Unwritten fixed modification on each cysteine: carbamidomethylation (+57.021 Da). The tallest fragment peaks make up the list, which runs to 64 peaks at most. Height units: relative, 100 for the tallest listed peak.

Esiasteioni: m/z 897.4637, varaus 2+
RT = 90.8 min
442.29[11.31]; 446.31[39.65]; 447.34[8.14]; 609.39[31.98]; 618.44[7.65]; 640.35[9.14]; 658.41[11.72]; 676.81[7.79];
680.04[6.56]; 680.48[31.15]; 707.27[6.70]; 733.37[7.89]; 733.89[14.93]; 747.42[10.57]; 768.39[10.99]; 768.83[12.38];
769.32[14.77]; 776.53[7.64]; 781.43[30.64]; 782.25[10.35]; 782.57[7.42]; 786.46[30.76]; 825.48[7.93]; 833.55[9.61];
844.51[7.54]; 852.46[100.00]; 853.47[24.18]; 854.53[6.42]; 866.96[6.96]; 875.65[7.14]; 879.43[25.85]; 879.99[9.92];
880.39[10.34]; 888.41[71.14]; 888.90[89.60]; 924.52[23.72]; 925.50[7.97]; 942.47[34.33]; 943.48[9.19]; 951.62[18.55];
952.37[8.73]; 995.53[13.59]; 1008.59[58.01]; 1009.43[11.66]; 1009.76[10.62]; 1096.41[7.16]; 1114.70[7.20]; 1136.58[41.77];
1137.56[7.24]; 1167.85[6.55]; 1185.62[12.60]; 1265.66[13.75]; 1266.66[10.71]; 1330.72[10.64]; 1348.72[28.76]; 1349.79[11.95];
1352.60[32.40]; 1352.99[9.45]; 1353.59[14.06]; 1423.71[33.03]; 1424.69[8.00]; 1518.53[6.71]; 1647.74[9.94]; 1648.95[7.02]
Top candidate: GSLLASEQGVATAYGLEK
Probability correct: 99%
Close rivals: -
Precursor error: -4.4 ppm
Share of listed intensity explained: 74%
Protein: Tr-type G domain-containing protein (AB1Y20_019341, A0AB34JUS4)
Order taken from the database: G1-L3, G15-E17
Peak annotations: 442.29 = b5; 446.31 = y4; 447.34 = y4 iso1; 609.39 = y5; 640.35 = b7-H2O; 658.41 = b7; 676.81 = y13^2; 680.48 = y6; 768.39 = b8-H2O; 768.83 = y15^2; 769.32 = b8-NH3; 781.43 = y7; 782.25 = y7 iso1; 786.46 = b8; 852.46 = y8; 853.47 = y8 iso1; 888.90 = precursor-H2O^2; 924.52 = b10-H2O; 942.47 = b10; 943.48 = b10 iso1; 951.62 = y9; 995.53 = b11-H2O; 1008.59 = y10; 1009.43 = y10 iso1; 1114.70 = b12; 1136.58 = y11; 1137.56 = y11 iso1; 1185.62 = b13; 1265.66 = y12; 1266.66 = y12 iso1; 1330.72 = b14-H2O; 1348.72 = b14; 1349.79 = b14 iso1; 1352.60 = y13; 1423.71 = y14; 1424.69 = y14 iso1; 1647.74 = b17

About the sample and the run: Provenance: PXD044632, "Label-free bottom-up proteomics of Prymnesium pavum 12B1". The specimen is from Prymnesium parvum. Recorded for this sample: strain: 12B1; material: lyophilized cell pellet; extract: tryptic peptides (urea/SDS lysate). The peptides come from proteins digested with trypsin. These are CID spectra acquired on Orbitrap Fusion. Low-resolution MS/MS; allow 0.5 m/z on fragment masses.